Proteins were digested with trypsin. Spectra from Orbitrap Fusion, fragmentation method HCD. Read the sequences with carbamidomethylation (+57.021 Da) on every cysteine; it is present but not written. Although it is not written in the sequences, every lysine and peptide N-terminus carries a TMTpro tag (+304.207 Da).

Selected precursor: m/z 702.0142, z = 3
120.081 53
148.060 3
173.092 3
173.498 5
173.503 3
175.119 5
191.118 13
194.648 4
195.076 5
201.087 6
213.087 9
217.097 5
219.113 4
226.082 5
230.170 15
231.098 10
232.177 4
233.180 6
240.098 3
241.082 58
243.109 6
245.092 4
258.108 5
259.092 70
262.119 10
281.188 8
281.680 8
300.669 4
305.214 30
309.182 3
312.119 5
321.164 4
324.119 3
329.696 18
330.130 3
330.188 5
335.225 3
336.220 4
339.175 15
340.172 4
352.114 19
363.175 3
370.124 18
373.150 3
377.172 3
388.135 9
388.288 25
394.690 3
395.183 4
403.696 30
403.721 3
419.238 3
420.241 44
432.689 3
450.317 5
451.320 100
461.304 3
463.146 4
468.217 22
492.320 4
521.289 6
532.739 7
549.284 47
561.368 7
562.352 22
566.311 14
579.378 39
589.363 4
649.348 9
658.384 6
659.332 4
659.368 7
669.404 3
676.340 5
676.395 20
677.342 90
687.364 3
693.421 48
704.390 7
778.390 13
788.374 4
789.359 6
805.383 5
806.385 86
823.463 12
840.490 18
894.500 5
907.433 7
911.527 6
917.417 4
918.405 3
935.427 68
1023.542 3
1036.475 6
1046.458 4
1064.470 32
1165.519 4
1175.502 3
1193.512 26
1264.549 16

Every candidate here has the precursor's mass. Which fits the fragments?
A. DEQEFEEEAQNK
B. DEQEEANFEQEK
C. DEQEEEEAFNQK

C, peptide DEQEEEEAFNQK.

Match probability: 99%
Marked peaks: 451.320 (y1); 677.342 (b3); 806.385 (b4); 259.092 (internal EE); 935.427 (b5); 241.082 (internal EE-H2O); 120.081 (immonium F); 693.421 (y3); 549.284 (b2); 420.241 (b1); 579.378 (y2); 1064.470 (b6); 305.214 (whole tag); 1193.512 (b7); 562.352 (y2-NH3); 676.395 (y3-NH3); 370.124 (internal EEE-H2O); 840.490 (y4); 1264.549 (b8); 778.390 (a4); 191.118 (internal AF-CO); 823.463 (y4-NH3); 262.119 (internal FN); 231.098 (internal EE-CO); 649.348 (a3); 388.135 (internal EEE); 281.680 (y2-NH3^2); 907.433 (a5); 561.368 (y2-H2O); 201.087 (internal EA); 911.527 (y5); 521.289 (a2); 789.359 (b4-NH3); 1036.475 (a6); 243.109 (internal NQ); 258.108 (internal EQ); 312.119 (internal EEA-H2O); 894.500 (y5-NH3); 659.332 (b3-H2O); 917.417 (b5-H2O); 1165.519 (a7); 219.113 (internal AF); 788.374 (b4-H2O); 1046.458 (b6-H2O); 330.130 (internal EEA); 240.098 (internal EQ-H2O); 173.092 (internal EA-CO); 1175.502 (b7-H2O); 918.405 (b5-NH3); 1023.542 (y6-NH3)